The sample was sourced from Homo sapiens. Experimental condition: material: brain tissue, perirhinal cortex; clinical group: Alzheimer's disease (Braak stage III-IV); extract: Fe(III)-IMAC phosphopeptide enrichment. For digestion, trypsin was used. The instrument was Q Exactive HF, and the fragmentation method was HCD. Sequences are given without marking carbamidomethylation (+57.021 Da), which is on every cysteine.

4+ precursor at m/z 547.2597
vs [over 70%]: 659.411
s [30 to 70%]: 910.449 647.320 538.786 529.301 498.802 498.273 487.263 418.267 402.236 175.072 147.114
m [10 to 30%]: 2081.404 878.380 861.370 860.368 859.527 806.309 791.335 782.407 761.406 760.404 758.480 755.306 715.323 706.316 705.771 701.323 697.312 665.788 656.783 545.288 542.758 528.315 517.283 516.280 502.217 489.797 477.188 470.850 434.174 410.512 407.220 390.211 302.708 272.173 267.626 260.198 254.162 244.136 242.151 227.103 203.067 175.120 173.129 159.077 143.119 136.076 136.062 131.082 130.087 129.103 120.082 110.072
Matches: {"ASHEHEDKS[+79.9663]PETVLQSAIK": 0.99}
Formula: C89H145N26O36P; Monoisotopic mass: 2185.0052 Da; Precursor error: +2.0 ppm; Explained intensity: 35%; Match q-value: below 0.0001; Measured neutral mass: 2185.010 Da
Labelled peaks: y1 147.114, y2 260.198, y4 418.267, y6 659.411, y7 758.480, y8 859.527, b2 159.077, b7 806.309, y1-H2O 129.103, y1-NH3 130.087, y5-H2O 528.315, y5-NH3 529.301, b9-H3PO4^2 502.217, b12-H3PO4^2 665.788, b12-H2O^2 705.771, b13-H3PO4^2 715.323, b13-H2O^2 755.306, a2 131.082, precursor-H2O^4 542.758, imm(H) 110.072